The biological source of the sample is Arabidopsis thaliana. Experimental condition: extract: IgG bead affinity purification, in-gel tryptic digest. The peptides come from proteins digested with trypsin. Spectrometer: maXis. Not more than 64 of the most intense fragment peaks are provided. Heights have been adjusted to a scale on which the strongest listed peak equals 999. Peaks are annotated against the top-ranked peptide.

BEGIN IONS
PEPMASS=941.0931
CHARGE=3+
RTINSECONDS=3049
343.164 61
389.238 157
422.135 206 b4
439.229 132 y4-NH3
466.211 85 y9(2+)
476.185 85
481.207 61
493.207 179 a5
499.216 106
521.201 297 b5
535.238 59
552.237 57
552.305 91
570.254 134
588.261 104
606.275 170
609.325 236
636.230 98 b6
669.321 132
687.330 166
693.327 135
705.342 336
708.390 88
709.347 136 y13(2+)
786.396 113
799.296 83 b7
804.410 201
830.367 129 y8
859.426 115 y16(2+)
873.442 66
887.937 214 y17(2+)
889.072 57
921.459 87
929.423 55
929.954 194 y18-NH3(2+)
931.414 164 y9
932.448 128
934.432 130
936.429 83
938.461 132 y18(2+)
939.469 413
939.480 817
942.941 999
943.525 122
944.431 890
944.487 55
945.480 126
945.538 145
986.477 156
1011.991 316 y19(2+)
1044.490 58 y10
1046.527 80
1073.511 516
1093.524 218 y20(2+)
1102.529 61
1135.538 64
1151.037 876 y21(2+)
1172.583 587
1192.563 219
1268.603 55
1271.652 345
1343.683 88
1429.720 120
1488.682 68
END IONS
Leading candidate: GVNC[Trioxidation]VDYFTGGDKPYLITGSDDHTAK - very low, 35%
Measured neutral mass: 2820.257 Da